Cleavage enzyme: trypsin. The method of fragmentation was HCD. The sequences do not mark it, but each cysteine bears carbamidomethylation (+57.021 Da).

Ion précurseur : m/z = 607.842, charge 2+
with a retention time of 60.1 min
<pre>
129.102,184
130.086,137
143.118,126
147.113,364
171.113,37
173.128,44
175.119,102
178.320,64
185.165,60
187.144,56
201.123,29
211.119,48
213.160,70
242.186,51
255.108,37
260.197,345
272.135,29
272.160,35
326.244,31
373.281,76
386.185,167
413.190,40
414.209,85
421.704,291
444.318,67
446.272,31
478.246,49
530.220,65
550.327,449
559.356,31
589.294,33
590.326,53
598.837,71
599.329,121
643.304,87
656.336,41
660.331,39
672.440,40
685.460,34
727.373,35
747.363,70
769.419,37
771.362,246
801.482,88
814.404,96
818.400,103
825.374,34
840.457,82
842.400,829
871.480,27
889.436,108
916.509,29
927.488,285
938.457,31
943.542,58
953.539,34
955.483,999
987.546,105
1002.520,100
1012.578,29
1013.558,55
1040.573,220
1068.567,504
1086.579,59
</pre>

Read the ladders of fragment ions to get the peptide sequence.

Since the precursor at m/z 607.842 has charge 2+, its neutral mass is 1213.669 Da.

The y ladder begins at 19.018 (water plus a proton) and is read from the C-terminus:
y1 147.113: +128.095 = K
y2 260.197: +113.084 = L/I
y3 373.281: +113.084 = L/I
y4 444.318: +71.037 = A
y6 685.460: +241.142 = tentatively L/I + Q, order unknown
y8 943.542: +258.082 = a mass that would fit E + E
From the final y ion to the whole peptide (MH+): 271.13 = tentatively D + R, order unknown

The b ladder begins at 1.007 (a proton) and is read from the N-terminus:
b2 272.135: +271.128 = tentatively D + R, order unknown
b4 530.220: +258.085 = a mass that would fit E + E
b5 643.304: +113.084 = L/I
b6 771.362: +128.058 = Q
b7 842.400: +71.038 = A
b8 955.483: +113.083 = L/I
b9 1068.567: +113.084 = L/I
Between the last b ion and the whole peptide (MH+ - H2O): 128.10 = K

Partial sequence: {271.128}{258.085}LQALLK. I and L are not distinguished.

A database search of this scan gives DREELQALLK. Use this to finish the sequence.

DR accounts for the 271.128 gap (calc. 271.128).
EE accounts for the 258.085 gap (calc. 258.085).
The whole peptide comes to 1213.667 Da, against 1213.669 measured.

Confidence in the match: 99%
What each peak is: [(955.483, "b8"), (842.400, "b7"), (1068.567, "b9"), (550.327, "y9++"), (147.113, "y1"), (260.197, "y2"), (421.704, "b7++"), (771.362, "b6"), (129.102, "y1-H2O"), (386.185, "b6++"), (130.086, "y1-NH3"), (599.329, "parent-NH3++"), (814.404, "a7"), (643.304, "b5"), (373.281, "y3"), (598.837, "parent-H2O++"), (444.318, "y4"), (530.220, "b4"), (943.542, "y8"), (242.186, "y2-H2O"), (478.246, "b8++"), (413.190, "b7-NH3++"), (255.108, "b2-NH3"), (825.374, "b7-NH3"), (685.460, "y6"), (938.457, "b8-NH3"), (272.135, "b2")]
Further peaks fit a co-eluting peptide: ARADELIASLR (2+, m/z 607.85): y1 175.119, b4 414.209, y4 446.272, y5 559.356, b6 656.336, y6 672.440, b7 769.419, y7 801.482, b8 840.457, y8 916.509, b9 927.488, y9 987.546, b10 1040.573